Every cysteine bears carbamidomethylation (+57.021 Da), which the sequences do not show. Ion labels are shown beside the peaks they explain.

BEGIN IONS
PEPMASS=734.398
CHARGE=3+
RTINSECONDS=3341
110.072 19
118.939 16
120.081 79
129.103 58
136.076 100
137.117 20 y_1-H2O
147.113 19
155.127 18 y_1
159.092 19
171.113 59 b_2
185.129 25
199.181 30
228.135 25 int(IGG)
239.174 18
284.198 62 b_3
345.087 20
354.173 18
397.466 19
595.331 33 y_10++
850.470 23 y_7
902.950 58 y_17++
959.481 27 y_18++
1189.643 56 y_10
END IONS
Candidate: IGIIGGTGLDDPEILEGR(+10)TEK(+8)
Reliability: fairly high
Modified residues: a heavy SILAC label on R18 and a heavy SILAC label on K21
Molecular formula: C82[13C]12H159N19[15N]6O34
Monoisotopic mass: 2200.1706 Da
Share of listed intensity explained: 46%
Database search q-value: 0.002
Neutral mass: 2200.172 Da

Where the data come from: The study looks for host proteins near annexin A3 (ANXA3) in hepatitis C virus-infected hepatoma cells, using BioID2 proximity labeling with SILAC quantification. ANXA3-BioID2 or BioID2-only cells, HCV-infected or uninfected, were biotin-labeled. Recorded for this sample: organism: Homo sapiens; hepatitis C virus; strain: Huh7.5; material: cell lysate streptavidin pull-down; extract: biotinylated proteins, streptavidin enrichment, in-gel trypsin digest. Proteins were proteolysed with trypsin. The mass spectrometer used was Q Exactive, with HCD as the fragmentation method.